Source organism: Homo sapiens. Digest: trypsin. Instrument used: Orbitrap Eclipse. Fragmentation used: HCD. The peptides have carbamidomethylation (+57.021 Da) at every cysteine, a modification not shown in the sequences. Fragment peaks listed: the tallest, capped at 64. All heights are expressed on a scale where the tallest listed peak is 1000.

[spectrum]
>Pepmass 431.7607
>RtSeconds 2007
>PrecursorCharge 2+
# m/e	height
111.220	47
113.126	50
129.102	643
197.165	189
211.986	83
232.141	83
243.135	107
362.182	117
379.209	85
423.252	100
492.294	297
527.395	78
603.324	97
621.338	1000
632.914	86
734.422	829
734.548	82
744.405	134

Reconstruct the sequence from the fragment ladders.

Precursor: m/z 431.7607; charge: 2+; neutral mass: 861.507 Da.

y-ion series, C-terminus onward, starting at 19.018 (water plus a proton):
y2 232.141: +213.123 = maybe G + R, or N + V; order not shown
y3 379.209: +147.068 = F
y4 492.294: +113.085 = L/I
y5 621.338: +129.044 = E
y6 734.422: +113.084 = L/I
Taking the last y ion from MH+ leaves 128.09 = K

Partial sequence: KLELF[213.123 Da]. L is written for L/I.

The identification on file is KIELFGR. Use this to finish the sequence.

213.123 Da is GR, whose residues add up to 213.123.
Calculated mass 861.507 Da; observed 861.507 Da.

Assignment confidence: very high, 99%
Assigned peaks:
621.338 → y5
734.422 → y6
492.294 → y4
362.182 → y3-NH3
243.135 → IE internal
423.252 → prec-NH3²⁺
603.324 → y5-H2O
379.209 → y3
232.141 → y2